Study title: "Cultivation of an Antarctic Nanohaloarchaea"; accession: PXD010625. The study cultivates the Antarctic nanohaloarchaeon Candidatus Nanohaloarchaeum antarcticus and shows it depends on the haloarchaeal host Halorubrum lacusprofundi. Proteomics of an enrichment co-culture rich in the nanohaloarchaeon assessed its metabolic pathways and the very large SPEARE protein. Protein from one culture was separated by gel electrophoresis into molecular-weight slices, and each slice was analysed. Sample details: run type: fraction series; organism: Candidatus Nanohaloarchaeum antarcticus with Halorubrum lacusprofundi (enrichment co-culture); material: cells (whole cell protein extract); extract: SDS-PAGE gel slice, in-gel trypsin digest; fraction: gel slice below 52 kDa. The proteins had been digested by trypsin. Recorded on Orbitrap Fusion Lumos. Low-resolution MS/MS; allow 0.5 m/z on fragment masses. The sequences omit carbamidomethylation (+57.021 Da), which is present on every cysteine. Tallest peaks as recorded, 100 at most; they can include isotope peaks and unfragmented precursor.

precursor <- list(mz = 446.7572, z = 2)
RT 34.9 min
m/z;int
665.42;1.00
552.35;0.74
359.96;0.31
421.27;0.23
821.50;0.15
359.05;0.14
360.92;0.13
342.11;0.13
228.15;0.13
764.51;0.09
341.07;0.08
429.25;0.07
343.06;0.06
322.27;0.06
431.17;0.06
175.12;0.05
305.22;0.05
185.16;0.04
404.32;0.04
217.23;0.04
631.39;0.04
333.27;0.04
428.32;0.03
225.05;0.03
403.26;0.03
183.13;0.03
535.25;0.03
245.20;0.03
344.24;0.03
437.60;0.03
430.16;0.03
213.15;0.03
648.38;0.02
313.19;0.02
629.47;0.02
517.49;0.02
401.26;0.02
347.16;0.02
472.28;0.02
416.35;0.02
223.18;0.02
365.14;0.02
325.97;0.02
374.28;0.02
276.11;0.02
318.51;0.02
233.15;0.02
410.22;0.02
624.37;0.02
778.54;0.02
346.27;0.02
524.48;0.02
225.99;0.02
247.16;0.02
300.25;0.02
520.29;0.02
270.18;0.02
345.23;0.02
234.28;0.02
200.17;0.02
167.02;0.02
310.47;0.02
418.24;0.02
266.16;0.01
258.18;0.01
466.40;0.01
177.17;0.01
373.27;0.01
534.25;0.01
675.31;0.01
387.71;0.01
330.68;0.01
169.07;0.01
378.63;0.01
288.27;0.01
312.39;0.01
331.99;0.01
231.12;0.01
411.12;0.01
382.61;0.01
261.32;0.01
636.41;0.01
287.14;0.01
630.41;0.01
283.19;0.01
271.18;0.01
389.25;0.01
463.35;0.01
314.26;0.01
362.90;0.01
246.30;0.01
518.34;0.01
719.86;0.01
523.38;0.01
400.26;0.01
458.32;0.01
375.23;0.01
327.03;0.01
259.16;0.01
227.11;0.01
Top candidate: AGVLMVFR, 99%
Modifications: none
Molecular formula: C41H69N11O9S
Monoisotopic mass: 891.5000 Da
Precursor mass error: -0.2 ppm
Intensity explained: 53%
Bond coverage: 7 of 7
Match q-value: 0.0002
Interpreted peaks:
- y1, 175.12
- b3, 228.15
- y2-17, 305.22
- y2, 322.27
- y5^2, 333.27
- y3-18, 403.26
- y3-17, 404.32
- y3, 421.27
- b5, 472.28
- y4-17, 535.25
- y4, 552.35
- y5-17, 648.38
- y5, 665.42
- y6, 764.51
- y7, 821.50